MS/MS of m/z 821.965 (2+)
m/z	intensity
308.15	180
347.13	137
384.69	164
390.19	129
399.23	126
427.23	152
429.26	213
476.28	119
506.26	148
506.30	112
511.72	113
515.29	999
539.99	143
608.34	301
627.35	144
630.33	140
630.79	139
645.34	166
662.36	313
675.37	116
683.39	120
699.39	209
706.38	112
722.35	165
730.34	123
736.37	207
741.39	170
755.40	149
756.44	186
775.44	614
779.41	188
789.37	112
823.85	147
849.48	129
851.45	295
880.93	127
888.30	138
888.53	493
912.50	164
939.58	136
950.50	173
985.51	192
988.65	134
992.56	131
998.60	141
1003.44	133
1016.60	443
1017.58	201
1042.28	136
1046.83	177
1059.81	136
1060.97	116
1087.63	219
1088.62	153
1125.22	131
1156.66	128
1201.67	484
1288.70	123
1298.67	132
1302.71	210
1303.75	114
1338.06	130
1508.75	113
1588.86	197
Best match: GGLLTNAQLLFGPSVR
Reliability: high
Mods: none
Chemical formula: C74H123N21O21
Calculated mass: 1641.9202 Da
Share of listed intensity explained: 41%
Backbone bonds with an ion: 8 of 15
Protein match: Small ribosomal subunit protein uS2m (Mrps2, Q924T2)
Location: 170-185
Species: Mus musculus
Order not shown by the fragments: G1-L4, G12-R16
Assigned peaks: 515.29 y5, 662.36 y6, 775.44 y7, 888.53 y8, 1016.60 y9, 1087.63 y10, 1201.67 y11, 1302.71 y12, 627.35 b7, 755.40 b8, 645.34 y6-NH3, 699.39 y13-H2O++, 756.44 y14-NH3++, 851.45 b9-NH3, 427.23 NAQL internal

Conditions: The sample material stems from Mus musculus. enzyme=trypsin. The instrument was timsTOF Pro. Processing: isotope clusters collapsed and converted to charge 1; other peaks left as measured.